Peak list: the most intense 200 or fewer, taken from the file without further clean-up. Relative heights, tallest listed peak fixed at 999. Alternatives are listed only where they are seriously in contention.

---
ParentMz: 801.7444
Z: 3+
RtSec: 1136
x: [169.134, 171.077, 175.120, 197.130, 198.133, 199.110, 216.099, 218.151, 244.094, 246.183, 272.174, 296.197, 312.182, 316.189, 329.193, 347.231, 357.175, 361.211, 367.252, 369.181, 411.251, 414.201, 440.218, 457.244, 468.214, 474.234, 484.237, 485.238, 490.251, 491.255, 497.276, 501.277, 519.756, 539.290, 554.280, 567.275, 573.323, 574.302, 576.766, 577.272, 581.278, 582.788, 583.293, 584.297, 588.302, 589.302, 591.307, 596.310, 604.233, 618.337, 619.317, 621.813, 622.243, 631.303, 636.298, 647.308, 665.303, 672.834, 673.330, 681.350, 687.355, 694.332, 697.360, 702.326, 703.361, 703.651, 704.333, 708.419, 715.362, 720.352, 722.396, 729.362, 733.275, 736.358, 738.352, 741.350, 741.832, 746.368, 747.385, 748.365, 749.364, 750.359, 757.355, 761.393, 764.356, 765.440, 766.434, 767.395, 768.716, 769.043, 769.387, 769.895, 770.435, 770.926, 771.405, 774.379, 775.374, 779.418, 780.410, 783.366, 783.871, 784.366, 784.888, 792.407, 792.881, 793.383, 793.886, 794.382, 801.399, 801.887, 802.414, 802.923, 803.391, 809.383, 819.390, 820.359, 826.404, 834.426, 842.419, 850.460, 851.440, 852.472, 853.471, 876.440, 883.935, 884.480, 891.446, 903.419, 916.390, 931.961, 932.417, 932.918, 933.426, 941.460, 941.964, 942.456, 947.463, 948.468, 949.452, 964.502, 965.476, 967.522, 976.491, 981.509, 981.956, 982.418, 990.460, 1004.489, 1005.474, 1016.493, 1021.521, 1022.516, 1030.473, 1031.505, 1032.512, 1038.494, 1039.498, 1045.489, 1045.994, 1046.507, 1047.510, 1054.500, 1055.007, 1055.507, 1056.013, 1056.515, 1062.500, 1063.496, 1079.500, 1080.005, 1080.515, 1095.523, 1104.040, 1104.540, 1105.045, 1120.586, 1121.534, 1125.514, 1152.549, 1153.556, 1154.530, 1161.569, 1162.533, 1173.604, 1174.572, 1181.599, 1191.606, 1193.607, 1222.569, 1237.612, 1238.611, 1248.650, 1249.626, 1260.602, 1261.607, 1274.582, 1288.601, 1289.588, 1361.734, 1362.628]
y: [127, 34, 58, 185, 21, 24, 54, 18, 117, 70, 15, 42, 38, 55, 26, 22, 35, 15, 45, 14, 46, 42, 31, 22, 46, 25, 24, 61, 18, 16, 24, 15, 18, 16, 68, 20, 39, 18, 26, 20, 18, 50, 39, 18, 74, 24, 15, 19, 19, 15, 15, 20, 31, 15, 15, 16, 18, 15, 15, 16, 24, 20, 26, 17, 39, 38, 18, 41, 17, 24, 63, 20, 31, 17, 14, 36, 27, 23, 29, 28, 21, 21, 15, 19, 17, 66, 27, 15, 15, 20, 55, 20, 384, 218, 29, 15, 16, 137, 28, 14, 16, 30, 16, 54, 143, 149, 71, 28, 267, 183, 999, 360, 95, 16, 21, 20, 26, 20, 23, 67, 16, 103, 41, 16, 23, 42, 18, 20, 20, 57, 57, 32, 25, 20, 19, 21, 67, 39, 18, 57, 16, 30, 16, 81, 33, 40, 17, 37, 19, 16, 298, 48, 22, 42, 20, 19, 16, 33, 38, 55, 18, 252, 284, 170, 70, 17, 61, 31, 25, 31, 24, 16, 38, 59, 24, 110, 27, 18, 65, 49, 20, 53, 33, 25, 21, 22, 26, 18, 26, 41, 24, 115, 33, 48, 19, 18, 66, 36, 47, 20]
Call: VPVPEDK(me)YTAQVDAEEKEDVK [70%]; VPVPE(me)DKYTAQVDAEEKEDVK [5%]
Measured neutral mass: 2402.211 Da
Peak assignments, assuming the first:
1055.007 → y18++ M+1
1054.500 → y18++
197.130 → b2
1055.507 → y18++ M+2
779.418 → b7
169.134 → a2
1056.013 → y18++ M+3
246.183 → y2
947.463 → y8
1152.549 → y20++
1062.500 → y9
1104.540 → y19++ M+1
1161.569 → y10
296.197 → b3
948.468 → y8 M+1
1045.994 → y18-H2O++ M+1
1104.040 → y19++
1045.489 → y18-H2O++
1063.496 → y9 M+1
1080.005 → b19++ M+1
747.385 → y6
1079.500 → b19++
474.234 → y8++
720.352 → b13-NH3++
1080.515 → b19++ M+2
1105.045 → y19++ M+2
484.237 → int. PEDK(me)
883.935 → y15++
198.133 → b2 M+1
729.362 → y6-H2O
941.460 → y16++
621.813 → b11++
941.964 → y16++ M+1
490.251 → y4
581.278 → y10++
736.358 → y19+++
1095.523 → y19-NH3++
876.440 → y7
361.211 → y3
618.337 → y5
636.298 → y11-H2O++
619.317 → b6-H2O

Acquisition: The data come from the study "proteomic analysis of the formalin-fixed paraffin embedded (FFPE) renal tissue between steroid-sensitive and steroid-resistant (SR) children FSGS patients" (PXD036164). This one is from Homo sapiens. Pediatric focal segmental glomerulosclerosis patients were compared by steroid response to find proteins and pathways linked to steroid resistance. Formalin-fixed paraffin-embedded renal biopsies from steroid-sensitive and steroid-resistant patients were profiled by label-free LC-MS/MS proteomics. Protease: trypsin. MS instrument: Q Exactive HF | fragmentation: HCD.